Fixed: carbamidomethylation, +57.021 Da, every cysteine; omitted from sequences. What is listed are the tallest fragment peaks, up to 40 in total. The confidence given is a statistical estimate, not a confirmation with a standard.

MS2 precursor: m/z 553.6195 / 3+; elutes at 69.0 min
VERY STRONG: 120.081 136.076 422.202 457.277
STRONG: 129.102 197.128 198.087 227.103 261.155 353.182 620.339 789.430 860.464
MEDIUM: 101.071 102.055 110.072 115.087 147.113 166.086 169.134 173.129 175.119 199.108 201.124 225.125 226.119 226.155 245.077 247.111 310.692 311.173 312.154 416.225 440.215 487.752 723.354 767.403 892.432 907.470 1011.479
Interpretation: PKPEPVDEFYPVNK
Probability correct: 0.99
Competing matches: none close
Modifications: none
Formula: C78H115N17O23
Calculated mass: 1657.8352 Da
Intensity explained: 46%
Bonds covered: 7 of 13
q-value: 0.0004
Stretches of unproven order: P1-K2, P3-V6, D7-E8, P11-V12
Ions assigned:
102.055	imm E
120.081	imm F
129.102	y1-H2O
136.076	imm Y
147.113	y1
226.155	b2
261.155	y2
311.173	int. PVN
312.154	int. PVD
440.215	y7-NH3^2
457.277	y4
620.339	y5
767.403	y6
892.432	b8
1011.479	y8

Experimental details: The sample was digested using trypsin. Fragmentation method: HCD.